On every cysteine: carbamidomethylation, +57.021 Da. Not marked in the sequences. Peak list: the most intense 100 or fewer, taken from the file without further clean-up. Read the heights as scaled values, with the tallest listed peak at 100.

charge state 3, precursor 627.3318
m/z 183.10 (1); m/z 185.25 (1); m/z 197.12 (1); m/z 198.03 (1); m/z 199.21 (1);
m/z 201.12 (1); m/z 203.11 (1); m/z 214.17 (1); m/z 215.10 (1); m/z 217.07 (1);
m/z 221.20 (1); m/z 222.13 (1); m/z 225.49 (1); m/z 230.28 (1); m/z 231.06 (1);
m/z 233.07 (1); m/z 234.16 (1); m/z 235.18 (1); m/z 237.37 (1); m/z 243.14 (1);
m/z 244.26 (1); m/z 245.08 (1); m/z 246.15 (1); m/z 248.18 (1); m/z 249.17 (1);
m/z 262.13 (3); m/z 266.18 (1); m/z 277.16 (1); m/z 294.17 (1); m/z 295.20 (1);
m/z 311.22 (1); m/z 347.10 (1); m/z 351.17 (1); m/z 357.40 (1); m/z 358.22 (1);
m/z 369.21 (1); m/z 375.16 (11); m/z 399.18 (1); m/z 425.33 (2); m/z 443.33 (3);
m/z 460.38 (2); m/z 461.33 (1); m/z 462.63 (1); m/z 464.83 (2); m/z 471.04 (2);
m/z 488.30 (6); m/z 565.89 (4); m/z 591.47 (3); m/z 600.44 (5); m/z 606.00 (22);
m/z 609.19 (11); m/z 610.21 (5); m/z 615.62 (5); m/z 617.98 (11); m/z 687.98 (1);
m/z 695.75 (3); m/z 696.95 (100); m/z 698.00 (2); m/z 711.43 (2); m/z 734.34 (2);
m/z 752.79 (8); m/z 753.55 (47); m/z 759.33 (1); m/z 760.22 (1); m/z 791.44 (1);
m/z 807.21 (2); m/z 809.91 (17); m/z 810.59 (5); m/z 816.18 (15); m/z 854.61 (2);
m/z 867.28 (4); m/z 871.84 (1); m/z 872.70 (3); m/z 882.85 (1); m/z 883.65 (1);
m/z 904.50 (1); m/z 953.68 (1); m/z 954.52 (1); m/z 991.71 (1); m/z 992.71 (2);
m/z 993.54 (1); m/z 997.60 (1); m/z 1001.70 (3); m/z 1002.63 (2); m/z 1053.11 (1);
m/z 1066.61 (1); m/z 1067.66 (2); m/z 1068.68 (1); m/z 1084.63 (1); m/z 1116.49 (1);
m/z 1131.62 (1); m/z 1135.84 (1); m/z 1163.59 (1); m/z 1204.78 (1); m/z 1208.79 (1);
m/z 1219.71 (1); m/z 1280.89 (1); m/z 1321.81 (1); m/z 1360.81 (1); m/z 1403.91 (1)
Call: M[Oxidation]NLIPTVIETTNR[Label:13C(6)15N(4)]GER[Label:13C(6)15N(4)] - good
Mods: oxidation on M1, a heavy SILAC label on R13 and a heavy SILAC label on R16
Chemical formula: C65[13C]12H134N16[15N]8O27S
Monoisotopic mass: 1878.9736 Da
Cleavages seen: 5 of 15
Precursor neutral mass: 1878.974 Da
Residues whose order the peaks leave open: P5-T11, N12-R16
Explained peaks: 696.95 is y12²⁺; 753.55 is y13²⁺; 809.91 is y14²⁺; 375.16 is b3; 488.30 is b4; 615.62 is b11²⁺; 867.28 is y15²⁺; 262.13 is b2; 734.34 is y6-H2O; 460.38 is a4

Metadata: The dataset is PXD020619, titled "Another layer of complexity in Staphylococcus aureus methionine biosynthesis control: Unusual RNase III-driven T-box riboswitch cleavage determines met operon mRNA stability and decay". The biological material was derived from Staphylococcus aureus subsp. aureus str. Newman. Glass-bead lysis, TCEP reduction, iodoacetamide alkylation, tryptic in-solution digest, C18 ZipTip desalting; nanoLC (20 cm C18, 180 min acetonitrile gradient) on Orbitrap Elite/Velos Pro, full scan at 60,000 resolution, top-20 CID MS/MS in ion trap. Conditions of this sample: strain: Newman; material: cells; medium: chemically defined medium without methionine; treatment: methionine addition after methionine deprivation; dose: 10 mM methionine. The enzyme used for digestion was trypsin. Fragments were measured at unit resolution, so match them within 0.5 m/z.